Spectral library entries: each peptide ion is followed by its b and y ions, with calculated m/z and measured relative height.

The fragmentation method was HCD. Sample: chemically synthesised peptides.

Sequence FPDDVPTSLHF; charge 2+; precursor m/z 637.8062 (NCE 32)
166.086  190 y1
245.128  90 b2
303.145  599 y2
360.155  60 b3
416.229  50 y3
475.182  210 b4
503.261  60 y4
555.267  80 b10²⁺
564.272  350 y10²⁺
574.251  120 b5
604.309  60 y5
701.362  999 y6
800.430  140 y7
915.457  140 y8
972.467  60 b9
1030.484  290 y9
1127.537  50 y10

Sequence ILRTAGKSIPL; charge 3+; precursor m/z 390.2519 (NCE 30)
132.102  40 y1
227.175  20 b2
229.155  999 y2
370.742  50 b7²⁺
383.277  20 b3
414.259  180 b8²⁺
470.801  120 b9²⁺
471.790  70 y9²⁺
484.324  10 b4
519.327  20 b10²⁺
528.332  250 y10²⁺
555.361  20 b5
612.383  50 b6
614.387  10 y6
740.478  110 b7
827.510  240 b8

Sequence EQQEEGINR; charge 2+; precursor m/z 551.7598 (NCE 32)
175.119  200 y1
258.108  290 b2
289.162  370 y2
402.246  110 y3
459.267  999 y4
588.310  839 y5
717.353  819 y6
845.411  919 y7

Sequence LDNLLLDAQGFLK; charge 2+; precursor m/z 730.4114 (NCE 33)
147.113  90 y1
229.118  260 b2
260.197  110 y2
343.161  999 b3
407.265  70 y3
456.245  350 b4
464.287  210 y4
569.329  100 b5
592.345  80 y5
663.382  260 y6
682.413  20 b6
778.409  400 y7
891.493  629 y8
1004.578  410 y9
1117.662  50 y10
1231.704  30 y11
1346.731  20 y12

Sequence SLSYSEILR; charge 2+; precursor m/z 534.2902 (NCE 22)
175.119  60 y1
201.123  919 b2
288.155  210 b3
288.203  50 y2
390.716  10 y6²⁺
401.287  50 y3
434.232  130 y7²⁺
451.219  20 b4
490.774  40 y8²⁺
530.330  80 y4
538.251  10 b5
617.362  310 y5
780.425  210 y6
867.457  999 y7

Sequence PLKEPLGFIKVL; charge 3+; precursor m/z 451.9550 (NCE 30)
132.102  380 y1
211.144  350 b2
231.170  240 y2
234.644  110 b4²⁺
236.678  30 y4²⁺
283.171  999 b5²⁺
310.213  130 y5²⁺
338.723  10 y6²⁺
339.239  200 b3
339.713  559 b6²⁺
359.265  649 y3
368.224  60 b7²⁺
441.758  160 b8²⁺
443.792  60 y8²⁺
468.282  739 b4
472.349  370 y4
498.300  90 b9²⁺
562.347  110 b10²⁺
565.334  260 b5
572.360  130 y10²⁺
611.882  70 b11²⁺
619.418  110 y5
628.902  120 y11²⁺
676.439  659 y6
678.419  90 b6
735.440  90 b7
789.523  60 y7
882.508  170 b8
886.576  170 y8
995.592  180 b9
1015.619  50 y9

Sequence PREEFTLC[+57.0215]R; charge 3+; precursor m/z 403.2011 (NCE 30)
175.119  240 y1
192.106  40 b3²⁺
224.620  70 y3²⁺
254.161  180 b2
256.627  240 b4²⁺
275.144  20 y4²⁺
330.161  80 b5²⁺
335.150  799 y2
348.679  20 y5²⁺
380.685  10 b6²⁺
383.204  140 b3
413.200  40 y6²⁺
448.234  999 y3
512.246  969 b4
549.281  729 y4
555.772  70 y8²⁺
659.315  400 b5
696.350  80 y5
760.362  100 b6

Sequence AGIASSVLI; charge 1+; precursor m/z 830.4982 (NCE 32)
242.150  999 b3
245.186  681 y2
313.187  741 b4
344.254  121 y3
400.219  515 b5
487.251  333 b6
586.320  651 b7
699.404  212 b8

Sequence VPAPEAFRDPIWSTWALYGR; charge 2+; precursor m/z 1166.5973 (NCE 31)
175.119  125 y1
919.970  250 y15²⁺
983.495  999 b9
984.492  500 y16²⁺
1068.537  125 y18²⁺
1349.700  874 y11

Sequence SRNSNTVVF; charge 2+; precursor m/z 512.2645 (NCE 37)
166.086  470 y1
244.140  20 b2
265.155  250 y2
280.133  20 b5²⁺
330.657  160 b6²⁺
358.183  50 b3
380.191  10 b7²⁺
445.215  30 b4
559.258  180 b5
660.306  999 b6
759.374  799 b7
858.443  160 b8

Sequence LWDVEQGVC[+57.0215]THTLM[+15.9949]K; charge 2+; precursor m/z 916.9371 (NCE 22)
415.198  599 b3
508.280  400 y4
709.842  599 y12²⁺
767.355  799 y13²⁺
771.367  400 b6
860.395  400 y14²⁺
906.417  599 y7
927.457  400 b8
1062.507  999 y9
1190.566  599 y10
1319.608  599 y11
1539.726  400 b13

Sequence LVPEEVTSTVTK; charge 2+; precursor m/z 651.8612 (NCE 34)
147.113  120 y1
213.160  140 b2
248.160  280 y2
347.229  80 y3
448.277  80 y4
535.309  170 y5
545.785  999 y10²⁺
636.356  400 y6
735.425  270 y7
864.467  589 y8
993.510  400 y9
1090.563  330 y10